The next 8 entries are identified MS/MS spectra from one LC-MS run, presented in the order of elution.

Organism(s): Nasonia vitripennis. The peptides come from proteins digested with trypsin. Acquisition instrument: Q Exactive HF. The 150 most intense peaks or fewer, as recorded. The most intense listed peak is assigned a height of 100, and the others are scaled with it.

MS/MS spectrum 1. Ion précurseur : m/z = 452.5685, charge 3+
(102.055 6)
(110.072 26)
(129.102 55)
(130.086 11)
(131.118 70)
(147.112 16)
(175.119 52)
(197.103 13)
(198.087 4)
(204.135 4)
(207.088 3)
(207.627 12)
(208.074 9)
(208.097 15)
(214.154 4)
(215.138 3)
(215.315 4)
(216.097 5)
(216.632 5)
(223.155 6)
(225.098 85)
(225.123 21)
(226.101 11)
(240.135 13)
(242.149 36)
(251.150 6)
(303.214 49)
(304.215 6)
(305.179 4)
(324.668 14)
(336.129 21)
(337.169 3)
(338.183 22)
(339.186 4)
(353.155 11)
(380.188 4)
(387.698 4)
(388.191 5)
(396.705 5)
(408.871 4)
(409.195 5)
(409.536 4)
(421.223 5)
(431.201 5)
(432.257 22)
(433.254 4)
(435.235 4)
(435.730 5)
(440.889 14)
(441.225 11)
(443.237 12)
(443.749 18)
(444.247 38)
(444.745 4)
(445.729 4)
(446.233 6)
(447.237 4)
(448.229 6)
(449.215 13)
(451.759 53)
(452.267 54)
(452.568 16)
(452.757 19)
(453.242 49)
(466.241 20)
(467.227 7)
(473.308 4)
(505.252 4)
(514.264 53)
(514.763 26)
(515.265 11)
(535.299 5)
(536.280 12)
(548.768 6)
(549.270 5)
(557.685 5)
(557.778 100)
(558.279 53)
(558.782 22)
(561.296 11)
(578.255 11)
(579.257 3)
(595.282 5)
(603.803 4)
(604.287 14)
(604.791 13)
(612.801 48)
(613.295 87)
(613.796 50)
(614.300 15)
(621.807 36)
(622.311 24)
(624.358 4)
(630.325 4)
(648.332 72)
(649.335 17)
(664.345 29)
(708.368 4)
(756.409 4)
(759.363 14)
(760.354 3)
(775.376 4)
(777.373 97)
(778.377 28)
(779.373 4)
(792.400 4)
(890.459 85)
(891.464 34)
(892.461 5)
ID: LQSHIESEEKR (99%)
Peaks accounted for: 102.055 immonium E; 110.072 immonium H; 175.119 y1; 197.103 internal SH-CO; 198.087 internal QS-H2O; 207.088 internal SH-H2O; 207.627 y3-H2O++; 214.154 a2; 216.097 internal QS; 216.632 y3++; 223.155 internal HI-CO; 225.098 internal SH; 225.123 b2-NH3; 226.101 internal SH M+1; 242.149 b2; 251.150 internal HI; 303.214 y2; 304.215 y2 M+1; 324.668 y5++; 338.183 internal SHI; 339.186 internal SHI M+1; 353.155 internal QSH; 380.188 y6-H2O++; 432.257 y3; 445.729 y7++; 448.229 b4-H2O; 449.215 b4-NH3; 452.568 prec+++; 466.241 b4; 467.227 internal SHIE; 505.252 y8-H2O++; 514.264 y8++; 514.763 y8++ M+1; 515.265 y8++ M+2; 548.768 y9-H2O++; 549.270 y9-H2O++ M+1; 557.778 y9++; 558.279 y9++ M+1; 558.782 y9++ M+2; 561.296 y4; 612.801 y10-H2O++; 613.295 y10-NH3++; 613.796 y10-NH3++ M+1; 614.300 y10-NH3++ M+2; 621.807 y10++; 622.311 y10++ M+1; 630.325 y5-H2O; 648.332 y5; 649.335 y5 M+1; 708.368 b6; 759.363 y6-H2O; 760.354 y6-NH3; 777.373 y6; 778.377 y6 M+1; 779.373 y6 M+2; 890.459 y7; 891.464 y7 M+1; 892.461 y7 M+2

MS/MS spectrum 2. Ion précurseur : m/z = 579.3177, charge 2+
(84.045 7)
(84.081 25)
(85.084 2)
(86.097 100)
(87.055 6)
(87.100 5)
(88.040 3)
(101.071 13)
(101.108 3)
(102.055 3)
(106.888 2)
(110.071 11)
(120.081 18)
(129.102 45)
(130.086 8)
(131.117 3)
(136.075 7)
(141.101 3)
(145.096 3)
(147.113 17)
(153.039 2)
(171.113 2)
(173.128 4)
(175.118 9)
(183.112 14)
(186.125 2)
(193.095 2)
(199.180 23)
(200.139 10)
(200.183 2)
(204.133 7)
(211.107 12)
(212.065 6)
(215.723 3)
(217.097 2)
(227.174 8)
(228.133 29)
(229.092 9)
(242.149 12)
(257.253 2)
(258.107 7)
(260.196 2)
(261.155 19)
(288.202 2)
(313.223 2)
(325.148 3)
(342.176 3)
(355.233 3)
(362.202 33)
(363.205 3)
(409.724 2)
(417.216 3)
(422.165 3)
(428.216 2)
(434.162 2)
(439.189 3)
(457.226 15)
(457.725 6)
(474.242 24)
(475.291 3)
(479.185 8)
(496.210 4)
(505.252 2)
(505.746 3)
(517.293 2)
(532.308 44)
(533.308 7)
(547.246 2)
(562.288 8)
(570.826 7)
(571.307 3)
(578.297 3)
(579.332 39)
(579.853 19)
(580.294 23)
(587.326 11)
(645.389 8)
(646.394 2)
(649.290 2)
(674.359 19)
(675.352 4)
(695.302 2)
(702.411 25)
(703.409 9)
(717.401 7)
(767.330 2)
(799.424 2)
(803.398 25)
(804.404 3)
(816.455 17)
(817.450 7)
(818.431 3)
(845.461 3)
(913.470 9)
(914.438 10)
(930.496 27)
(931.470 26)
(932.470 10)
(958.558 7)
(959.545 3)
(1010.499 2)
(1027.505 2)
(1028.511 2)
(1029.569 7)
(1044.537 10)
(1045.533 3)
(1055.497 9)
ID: LNNNGLGITGGK (99%)
Peaks accounted for: 84.081 immonium K-NH3; 85.084 immonium K-NH3 M+1; 86.097 immonium L/I; 87.055 immonium N; 87.100 immonium L/I M+1; 101.108 immonium K; 129.102 y1-H2O; 130.086 y1-NH3; 147.113 y1; 171.113 internal GL; 186.125 y2-H2O; 200.139 a2; 204.133 y2; 211.107 b2-NH3; 228.133 b2; 229.092 internal NN; 261.155 y3; 325.148 b3-NH3; 342.176 b3; 362.202 y4; 363.205 y4 M+1; 439.189 b4-NH3; 496.210 b5-NH3; 532.308 y6; 533.308 y6 M+1; 645.389 y7; 646.394 y7 M+1; 702.411 y8; 703.409 y8 M+1; 799.424 y9-NH3; 816.455 y9; 913.470 y10-NH3; 930.496 y10; 1027.505 y11-NH3; 1028.511 y11-NH3 M+1; 1044.537 y11; 1045.533 y11 M+1

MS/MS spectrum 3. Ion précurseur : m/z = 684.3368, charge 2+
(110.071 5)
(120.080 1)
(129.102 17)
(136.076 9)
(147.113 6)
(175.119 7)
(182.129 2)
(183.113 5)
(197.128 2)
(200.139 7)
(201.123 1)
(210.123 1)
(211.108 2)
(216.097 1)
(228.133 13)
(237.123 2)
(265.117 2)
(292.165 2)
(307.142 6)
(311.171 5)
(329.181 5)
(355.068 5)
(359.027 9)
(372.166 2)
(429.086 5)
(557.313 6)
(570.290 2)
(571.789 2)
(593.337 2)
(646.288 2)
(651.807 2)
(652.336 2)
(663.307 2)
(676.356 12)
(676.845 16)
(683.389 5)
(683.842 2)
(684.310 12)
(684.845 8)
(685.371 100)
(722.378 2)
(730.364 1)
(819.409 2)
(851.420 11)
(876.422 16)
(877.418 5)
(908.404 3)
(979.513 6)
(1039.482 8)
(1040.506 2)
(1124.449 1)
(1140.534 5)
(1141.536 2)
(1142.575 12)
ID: LNTYGGVQEVC[Carbamidomethyl]K (99%)
Peaks accounted for: 129.102 y1-H2O; 136.076 immonium Y; 147.113 y1; 200.139 a2; 210.123 b2-H2O; 211.108 b2-NH3; 228.133 b2; 307.142 y2; 311.171 b3-H2O; 329.181 b3; 646.288 y5-NH3; 663.307 y5; 819.409 y7; 876.422 y8; 877.418 y8 M+1; 1039.482 y9; 1140.534 y10; 1141.536 y10 M+1

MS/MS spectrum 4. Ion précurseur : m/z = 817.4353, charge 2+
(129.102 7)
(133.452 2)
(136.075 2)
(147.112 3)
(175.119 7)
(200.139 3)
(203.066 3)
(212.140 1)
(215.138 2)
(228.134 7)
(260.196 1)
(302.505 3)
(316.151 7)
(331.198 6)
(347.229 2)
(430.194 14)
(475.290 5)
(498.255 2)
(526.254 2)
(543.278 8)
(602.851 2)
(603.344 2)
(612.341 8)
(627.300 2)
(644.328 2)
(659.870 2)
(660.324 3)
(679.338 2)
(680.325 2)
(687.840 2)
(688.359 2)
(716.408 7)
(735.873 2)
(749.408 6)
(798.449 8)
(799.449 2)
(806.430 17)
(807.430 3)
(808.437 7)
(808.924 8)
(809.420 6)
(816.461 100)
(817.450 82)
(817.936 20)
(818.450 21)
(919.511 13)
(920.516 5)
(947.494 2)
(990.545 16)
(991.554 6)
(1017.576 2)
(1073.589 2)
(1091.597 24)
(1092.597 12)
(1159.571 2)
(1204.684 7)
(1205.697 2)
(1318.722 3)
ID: SDLNLTALGHHQSLK (99%)
Peaks accounted for: 129.102 y1-H2O; 147.112 y1; 200.139 internal LN-CO; 203.066 b2; 215.138 internal LT; 228.134 internal LN; 260.196 y2; 316.151 b3; 347.229 y3; 430.194 b4; 475.290 y4; 526.254 b5-NH3; 543.278 b5; 602.851 y11++; 612.341 y5; 627.300 b6-NH3; 644.328 b6; 659.870 y12++; 679.338 b13-NH3++; 687.840 b13++; 716.408 y13++; 735.873 b14-NH3++; 749.408 y6; 806.430 y7; 807.430 y7 M+1; 808.437 prec-H2O++; 808.924 prec-NH3++; 809.420 prec-NH3++ M+1; 919.511 y8; 920.516 y8 M+1; 990.545 y9; 991.554 y9 M+1; 1073.589 y10-H2O; 1091.597 y10; 1092.597 y10 M+1; 1159.571 b11; 1204.684 y11; 1205.697 y11 M+1; 1318.722 y12

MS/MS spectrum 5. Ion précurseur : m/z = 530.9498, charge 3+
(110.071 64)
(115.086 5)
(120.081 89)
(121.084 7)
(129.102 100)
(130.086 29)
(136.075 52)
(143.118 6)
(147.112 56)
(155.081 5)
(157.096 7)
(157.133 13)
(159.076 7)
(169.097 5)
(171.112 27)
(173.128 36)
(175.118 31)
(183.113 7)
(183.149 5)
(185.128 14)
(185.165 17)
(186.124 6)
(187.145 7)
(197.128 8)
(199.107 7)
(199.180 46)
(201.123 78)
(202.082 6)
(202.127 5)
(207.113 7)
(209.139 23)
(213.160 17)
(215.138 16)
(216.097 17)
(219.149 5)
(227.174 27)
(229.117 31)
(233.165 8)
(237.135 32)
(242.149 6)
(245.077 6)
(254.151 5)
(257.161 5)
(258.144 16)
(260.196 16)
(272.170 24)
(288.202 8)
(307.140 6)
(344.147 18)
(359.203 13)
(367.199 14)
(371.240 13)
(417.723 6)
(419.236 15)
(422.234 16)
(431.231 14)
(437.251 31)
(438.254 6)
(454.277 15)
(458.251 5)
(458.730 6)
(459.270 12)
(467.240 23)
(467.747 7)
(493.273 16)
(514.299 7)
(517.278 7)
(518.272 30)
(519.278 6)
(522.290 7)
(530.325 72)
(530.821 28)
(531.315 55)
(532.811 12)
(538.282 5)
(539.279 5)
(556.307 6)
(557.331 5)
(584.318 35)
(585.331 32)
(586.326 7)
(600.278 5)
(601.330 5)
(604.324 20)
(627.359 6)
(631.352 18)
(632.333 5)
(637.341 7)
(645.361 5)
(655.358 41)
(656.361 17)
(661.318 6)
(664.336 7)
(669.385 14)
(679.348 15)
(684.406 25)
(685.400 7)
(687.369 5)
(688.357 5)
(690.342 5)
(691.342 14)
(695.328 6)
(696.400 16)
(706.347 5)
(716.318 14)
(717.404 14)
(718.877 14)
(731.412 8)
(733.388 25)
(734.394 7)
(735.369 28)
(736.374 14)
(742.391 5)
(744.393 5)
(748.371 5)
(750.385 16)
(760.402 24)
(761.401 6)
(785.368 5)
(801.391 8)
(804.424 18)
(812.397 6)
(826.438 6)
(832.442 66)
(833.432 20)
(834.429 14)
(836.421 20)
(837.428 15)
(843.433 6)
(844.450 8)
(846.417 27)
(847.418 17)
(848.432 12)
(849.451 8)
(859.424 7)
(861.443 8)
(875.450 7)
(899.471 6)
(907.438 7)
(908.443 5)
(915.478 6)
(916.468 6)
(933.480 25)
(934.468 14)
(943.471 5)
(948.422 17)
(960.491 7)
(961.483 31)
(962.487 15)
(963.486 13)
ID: KIGNTAVM[Oxidation]ELM[Oxidation]VPR (90%)
Peaks accounted for: 175.118 y1; 186.124 y3++; 272.170 y2; 371.240 y3; 454.277 y4-CH4SO; 514.299 b5; 518.272 y4; 519.278 y4 M+1; 539.279 y9++; 585.331 b6; 631.352 y5; 684.406 b7; 696.400 y6-CH4SO; 742.391 y6-H2O; 760.402 y6; 761.401 y6 M+1; 843.433 y7-CH4SO; 907.438 y7; 908.443 y7 M+1; 943.471 b9-NH3; 960.491 b9

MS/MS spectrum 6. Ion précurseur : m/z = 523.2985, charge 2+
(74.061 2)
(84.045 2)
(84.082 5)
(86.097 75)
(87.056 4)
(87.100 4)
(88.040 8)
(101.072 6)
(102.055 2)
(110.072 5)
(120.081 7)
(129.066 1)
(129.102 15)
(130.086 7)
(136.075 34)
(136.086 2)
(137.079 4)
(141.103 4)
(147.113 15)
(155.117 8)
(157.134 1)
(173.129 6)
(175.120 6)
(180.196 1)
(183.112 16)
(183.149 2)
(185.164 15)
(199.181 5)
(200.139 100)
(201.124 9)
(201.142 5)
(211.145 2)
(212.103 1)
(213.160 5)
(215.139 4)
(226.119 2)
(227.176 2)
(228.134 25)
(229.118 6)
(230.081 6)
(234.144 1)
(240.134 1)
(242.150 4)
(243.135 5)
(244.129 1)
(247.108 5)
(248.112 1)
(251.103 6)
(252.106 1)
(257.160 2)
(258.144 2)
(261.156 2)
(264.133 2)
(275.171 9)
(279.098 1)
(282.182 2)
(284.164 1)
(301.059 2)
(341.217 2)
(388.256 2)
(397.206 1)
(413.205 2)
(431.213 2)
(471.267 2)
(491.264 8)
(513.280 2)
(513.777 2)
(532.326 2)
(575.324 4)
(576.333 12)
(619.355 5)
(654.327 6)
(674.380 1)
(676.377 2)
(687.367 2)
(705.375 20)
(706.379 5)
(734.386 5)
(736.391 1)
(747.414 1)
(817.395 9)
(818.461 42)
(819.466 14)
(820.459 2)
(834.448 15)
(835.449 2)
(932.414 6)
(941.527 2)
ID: NILESTLQK (99%)
Peaks accounted for: 74.061 immonium T; 84.045 immonium E-H2O; 84.082 immonium K-NH3; 86.097 immonium L/I; 87.056 a1; 87.100 immonium L/I M+1; 101.072 immonium Q; 102.055 immonium E; 129.102 y1-H2O; 130.086 y1-NH3; 147.113 y1; 199.181 internal IL-CO; 200.139 a2; 201.142 a2 M+1; 215.139 internal TL; 227.176 internal IL; 228.134 b2; 242.150 internal LQ; 243.135 internal LE; 257.160 y2-H2O; 258.144 y2-NH3; 275.171 y2; 341.217 b3; 388.256 y3; 431.213 internal LEST; 576.333 y5; 687.367 y6-H2O; 705.375 y6; 706.379 y6 M+1; 818.461 y7; 819.466 y7 M+1

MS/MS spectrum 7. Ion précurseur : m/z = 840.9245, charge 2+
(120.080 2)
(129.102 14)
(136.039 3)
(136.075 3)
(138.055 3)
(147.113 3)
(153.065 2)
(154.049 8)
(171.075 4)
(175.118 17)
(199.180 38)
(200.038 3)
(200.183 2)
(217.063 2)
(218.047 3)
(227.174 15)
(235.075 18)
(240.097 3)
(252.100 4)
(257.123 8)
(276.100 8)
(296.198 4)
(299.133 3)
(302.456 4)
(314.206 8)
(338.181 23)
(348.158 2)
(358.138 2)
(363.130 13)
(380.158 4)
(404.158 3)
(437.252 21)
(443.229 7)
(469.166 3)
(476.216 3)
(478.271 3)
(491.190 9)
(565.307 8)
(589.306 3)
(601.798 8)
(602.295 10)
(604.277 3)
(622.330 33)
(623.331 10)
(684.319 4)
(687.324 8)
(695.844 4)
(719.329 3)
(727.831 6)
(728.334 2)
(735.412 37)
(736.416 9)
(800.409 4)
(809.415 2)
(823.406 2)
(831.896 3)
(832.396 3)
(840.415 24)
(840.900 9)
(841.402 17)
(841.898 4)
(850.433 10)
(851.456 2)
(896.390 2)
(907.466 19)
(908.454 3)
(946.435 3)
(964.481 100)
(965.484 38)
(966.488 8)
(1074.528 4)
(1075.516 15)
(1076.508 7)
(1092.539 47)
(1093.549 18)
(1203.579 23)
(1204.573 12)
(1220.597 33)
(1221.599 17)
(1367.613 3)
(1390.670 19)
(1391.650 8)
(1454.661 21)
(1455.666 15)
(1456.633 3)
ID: IISM[Oxidation]QQGGDLGQVYR (99%)
Peaks accounted for: 136.075 immonium Y; 175.118 y1; 199.180 a2; 200.183 a2 M+1; 217.063 internal SM[Oxidation]-H2O; 227.174 b2; 235.075 internal SM[Oxidation]; 257.123 internal QQ; 276.100 internal M[Oxidation]Q; 296.198 b3-H2O; 314.206 b3; 338.181 y2; 348.158 internal ISM[Oxidation]; 363.130 internal SM[Oxidation]Q; 404.158 internal M[Oxidation]QQ; 437.252 y3; 443.229 b4-H2O; 476.216 internal ISM[Oxidation]Q; 491.190 internal SM[Oxidation]QQ; 565.307 y4; 601.798 y11-H2O++; 602.295 y11-NH3++; 622.330 y5; 623.331 y5 M+1; 684.319 y12++; 727.831 y13++; 728.334 y13++ M+1; 735.412 y6; 736.416 y6 M+1; 850.433 y7; 907.466 y8; 964.481 y9; 965.484 y9 M+1; 966.488 y9 M+2; 1074.528 y10-H2O; 1075.516 y10-NH3; 1092.539 y10; 1093.549 y10 M+1; 1203.579 y11-NH3; 1204.573 y11-NH3 M+1; 1220.597 y11; 1221.599 y11 M+1; 1390.670 y13-CH4SO; 1454.661 y13; 1455.666 y13 M+1

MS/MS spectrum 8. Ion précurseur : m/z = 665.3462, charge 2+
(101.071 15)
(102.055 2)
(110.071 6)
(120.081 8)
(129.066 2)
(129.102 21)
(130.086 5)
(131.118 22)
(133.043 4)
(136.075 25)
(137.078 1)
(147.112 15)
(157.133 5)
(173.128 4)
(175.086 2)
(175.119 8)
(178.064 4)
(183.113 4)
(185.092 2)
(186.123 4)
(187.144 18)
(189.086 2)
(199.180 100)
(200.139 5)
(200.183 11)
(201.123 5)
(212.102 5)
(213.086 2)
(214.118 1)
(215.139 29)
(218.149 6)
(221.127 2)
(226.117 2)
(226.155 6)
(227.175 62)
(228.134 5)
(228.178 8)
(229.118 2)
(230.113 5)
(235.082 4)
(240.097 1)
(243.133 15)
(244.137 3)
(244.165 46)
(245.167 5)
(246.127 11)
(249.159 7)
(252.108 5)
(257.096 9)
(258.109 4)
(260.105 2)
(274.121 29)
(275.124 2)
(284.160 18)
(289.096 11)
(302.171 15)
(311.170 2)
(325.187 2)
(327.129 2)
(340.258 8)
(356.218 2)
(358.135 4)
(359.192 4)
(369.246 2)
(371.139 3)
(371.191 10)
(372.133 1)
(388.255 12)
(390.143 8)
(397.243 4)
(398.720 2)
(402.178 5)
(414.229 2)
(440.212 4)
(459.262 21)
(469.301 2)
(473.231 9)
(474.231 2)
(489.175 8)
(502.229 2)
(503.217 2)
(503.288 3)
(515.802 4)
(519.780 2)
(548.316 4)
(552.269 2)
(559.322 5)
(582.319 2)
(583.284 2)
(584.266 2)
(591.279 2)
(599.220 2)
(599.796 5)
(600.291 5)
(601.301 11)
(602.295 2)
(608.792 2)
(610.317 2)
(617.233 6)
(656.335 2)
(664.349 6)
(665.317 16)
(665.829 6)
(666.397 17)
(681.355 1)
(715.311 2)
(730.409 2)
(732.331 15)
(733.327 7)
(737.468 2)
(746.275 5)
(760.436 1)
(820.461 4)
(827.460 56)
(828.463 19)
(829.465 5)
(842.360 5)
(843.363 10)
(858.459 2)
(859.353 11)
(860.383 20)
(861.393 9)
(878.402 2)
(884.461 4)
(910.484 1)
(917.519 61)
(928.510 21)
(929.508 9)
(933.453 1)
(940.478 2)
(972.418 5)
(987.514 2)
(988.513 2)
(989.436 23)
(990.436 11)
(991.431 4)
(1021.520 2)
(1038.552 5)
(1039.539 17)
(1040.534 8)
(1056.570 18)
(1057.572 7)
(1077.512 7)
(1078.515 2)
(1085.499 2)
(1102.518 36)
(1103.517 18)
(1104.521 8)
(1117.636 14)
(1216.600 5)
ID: IC[Carbamidomethyl]QTPNLDGLAK (99%)
Peaks accounted for: 101.071 immonium Q; 129.102 y1-H2O; 130.086 y1-NH3; 133.043 immonium C(cam); 147.112 y1; 200.139 y2-H2O; 201.123 y2-NH3; 218.149 y2; 246.127 a2; 274.121 b2; 275.124 b2 M+1; 325.187 internal PNL; 372.133 internal C[Carbamidomethyl]QT-H2O; 388.255 y4; 390.143 internal C[Carbamidomethyl]QT; 402.178 b3; 414.229 y8++; 440.212 internal PNLD; 503.288 y5; 519.780 y10-H2O++; 599.796 y11-H2O++; 608.792 y11++; 610.317 internal PNLDGL; 656.335 prec-H2O++; 730.409 y7; 827.460 y8; 828.463 y8 M+1; 829.465 y8 M+2; 910.484 y9-H2O; 928.510 y9; 929.508 y9 M+1; 1038.552 y10-H2O; 1039.539 y10-NH3; 1040.534 y10-NH3 M+1; 1056.570 y10; 1057.572 y10 M+1; 1216.600 y11